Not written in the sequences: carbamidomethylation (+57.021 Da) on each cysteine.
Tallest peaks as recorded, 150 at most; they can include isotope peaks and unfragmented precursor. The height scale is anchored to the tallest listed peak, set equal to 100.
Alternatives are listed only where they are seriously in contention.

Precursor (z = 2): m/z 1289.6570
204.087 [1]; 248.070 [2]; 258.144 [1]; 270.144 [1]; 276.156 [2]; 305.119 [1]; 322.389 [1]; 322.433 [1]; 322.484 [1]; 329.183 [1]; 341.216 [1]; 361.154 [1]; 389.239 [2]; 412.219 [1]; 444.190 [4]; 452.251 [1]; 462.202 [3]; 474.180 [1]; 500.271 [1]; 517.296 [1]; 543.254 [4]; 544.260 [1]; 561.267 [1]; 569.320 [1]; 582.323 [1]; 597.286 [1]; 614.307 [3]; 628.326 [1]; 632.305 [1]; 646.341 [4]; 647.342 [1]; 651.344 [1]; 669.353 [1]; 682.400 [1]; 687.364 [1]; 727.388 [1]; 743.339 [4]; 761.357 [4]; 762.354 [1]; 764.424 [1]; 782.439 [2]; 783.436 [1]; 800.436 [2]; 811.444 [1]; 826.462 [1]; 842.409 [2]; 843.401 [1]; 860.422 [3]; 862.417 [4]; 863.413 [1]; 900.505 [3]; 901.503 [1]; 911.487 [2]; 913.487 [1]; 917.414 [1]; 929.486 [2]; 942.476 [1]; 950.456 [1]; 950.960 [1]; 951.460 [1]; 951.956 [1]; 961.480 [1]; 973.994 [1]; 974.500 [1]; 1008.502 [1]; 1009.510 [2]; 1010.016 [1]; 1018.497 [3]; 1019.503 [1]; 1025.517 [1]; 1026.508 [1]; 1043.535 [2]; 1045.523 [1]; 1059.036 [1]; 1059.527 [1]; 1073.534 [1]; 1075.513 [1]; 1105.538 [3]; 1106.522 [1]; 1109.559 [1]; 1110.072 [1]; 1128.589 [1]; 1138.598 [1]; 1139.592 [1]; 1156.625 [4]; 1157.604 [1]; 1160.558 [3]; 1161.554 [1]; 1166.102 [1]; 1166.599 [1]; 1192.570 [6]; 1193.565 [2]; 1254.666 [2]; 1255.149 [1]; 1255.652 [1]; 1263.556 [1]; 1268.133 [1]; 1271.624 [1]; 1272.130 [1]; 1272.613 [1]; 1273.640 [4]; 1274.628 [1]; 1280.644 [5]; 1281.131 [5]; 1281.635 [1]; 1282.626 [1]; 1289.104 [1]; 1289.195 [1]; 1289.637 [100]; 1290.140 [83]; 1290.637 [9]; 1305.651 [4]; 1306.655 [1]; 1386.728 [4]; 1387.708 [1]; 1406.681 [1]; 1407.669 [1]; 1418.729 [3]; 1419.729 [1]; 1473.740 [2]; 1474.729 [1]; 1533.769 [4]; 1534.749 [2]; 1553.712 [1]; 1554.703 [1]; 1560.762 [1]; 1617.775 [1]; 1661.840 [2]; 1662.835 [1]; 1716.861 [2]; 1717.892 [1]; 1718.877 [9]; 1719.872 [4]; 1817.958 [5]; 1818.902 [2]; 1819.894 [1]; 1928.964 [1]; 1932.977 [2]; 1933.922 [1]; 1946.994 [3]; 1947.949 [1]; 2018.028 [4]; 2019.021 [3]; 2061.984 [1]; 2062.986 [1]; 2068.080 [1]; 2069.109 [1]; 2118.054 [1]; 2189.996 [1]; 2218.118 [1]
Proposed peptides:
1) SCLTVAEVGKDILSSGVTDEQIEK [0.90]
Elemental formula: C108H184N28O42S
Calculated mass: 2577.2844 Da
Intensity explained: 34%
Bonds covered: 21 of 23
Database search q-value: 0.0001
Source protein: Saposin B-type domain-containing protein (PSYICH_LOCUS3014, A0A9P0G9Q4)
Organism: Psylliodes chrysocephalus
Residues whose order the peaks leave open: S1-C2, E23-K24
Fragment assignments: 276.156: y2; 389.239: y3; 517.296: y4; 646.341: y5; 862.417: y7; 961.480: y8; 1018.497: y9; 1105.538: y10; 1192.570: y11; 1305.651: y12; 1418.729: y13; 1533.769: y14; 1661.840: y15; 1718.877: y16; 1946.994: y18; 973.994: y18^2; 2018.028: y19; 1009.510: y19^2; 1059.036: y20^2; 2218.118: y21; 1109.559: y21^2; 1166.102: y22^2; 248.070: b2; 361.154: b3; 462.202: b4; 561.267: b5; 632.305: b6; 761.357: b7; 860.422: b8; 1045.523: b10; 1160.558: b11; 1273.640: b12; 1386.728: b13; 1473.740: b14; 1560.762: b15; 1716.861: b17; 1817.958: b18; 1932.977: b19; 2061.984: b20; 258.144: y2-H2O; 500.271: y4-NH3; 628.326: y5-H2O; 1928.964: y18-H2O; 1157.604: y22-NH3^2; 444.190: b4-H2O; 543.254: b5-H2O; 614.307: b6-H2O; 743.339: b7-H2O; 842.409: b8-H2O; 1280.644: parent-H2O^2; 474.180: internal TDEQ; 544.260: b5-H2O 13C; 647.342: y5 13C; 762.354: b7 13C; 863.413: y7 13C; 974.500: y18^2 13C; 1010.016: y19^2 13C; 1019.503: y9 13C; 1161.554: b11 13C; 1166.599: y22^2 13C; 1193.565: y11 13C; 1306.655: y12 13C; 1419.729: y13 13C; 1662.835: y15 13C; 1719.872: y16 13C; 2019.021: y19 13C; 2062.986: b20 13C

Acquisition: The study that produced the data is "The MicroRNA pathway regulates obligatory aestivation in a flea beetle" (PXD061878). Taxon: Psylliodes chrysocephalus. Conditions of this sample: material: whole body, adult females (pool of 4). The protease used was trypsin. The peptide ions were fragmented by HCD; the mass spectrometer was Q Exactive.